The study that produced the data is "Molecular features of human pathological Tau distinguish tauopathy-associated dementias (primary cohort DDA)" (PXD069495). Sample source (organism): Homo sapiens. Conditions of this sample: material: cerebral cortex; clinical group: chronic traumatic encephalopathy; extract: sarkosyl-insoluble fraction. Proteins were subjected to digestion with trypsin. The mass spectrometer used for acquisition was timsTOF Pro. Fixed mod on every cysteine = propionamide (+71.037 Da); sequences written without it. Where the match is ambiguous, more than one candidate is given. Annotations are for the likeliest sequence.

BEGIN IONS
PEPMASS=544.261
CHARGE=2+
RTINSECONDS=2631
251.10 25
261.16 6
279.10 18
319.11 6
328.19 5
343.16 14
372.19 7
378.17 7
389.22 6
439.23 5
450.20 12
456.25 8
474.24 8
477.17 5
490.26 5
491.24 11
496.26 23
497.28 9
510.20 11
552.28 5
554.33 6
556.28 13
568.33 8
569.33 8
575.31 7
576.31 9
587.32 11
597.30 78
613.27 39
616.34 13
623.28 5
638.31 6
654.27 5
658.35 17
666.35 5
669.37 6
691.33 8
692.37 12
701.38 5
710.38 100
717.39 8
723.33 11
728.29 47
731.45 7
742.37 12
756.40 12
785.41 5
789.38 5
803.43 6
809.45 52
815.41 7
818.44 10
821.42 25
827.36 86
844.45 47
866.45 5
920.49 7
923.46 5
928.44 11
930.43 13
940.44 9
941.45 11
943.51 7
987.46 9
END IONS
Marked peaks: 261.16 (b2); 328.19 (internal IVD); 378.17 (internal VDY); 450.20 (y3); 613.27 (y4); 728.29 (y5); 827.36 (y6); 940.44 (y7)
Potential peptides: {"FIVDYCEK": 0.98}
Mods: only the fixed ones | Elemental formula: C50H74N10O15S | Explained intensity: 22% | Bond coverage: 5 of 7 | From protein: KIF-binding protein (KIFBP, Q96EK5) | Protein's organism: Homo sapiens | Observed mass: 1086.507 Da | Order taken from the database: C6-K8
Probably mixed in: NRPTSISWDGLDSGK, charge 3, m/z 544.94; its peaks: 556.28 (b5); 669.37 (b6); 691.33 (y7); 756.40 (b7)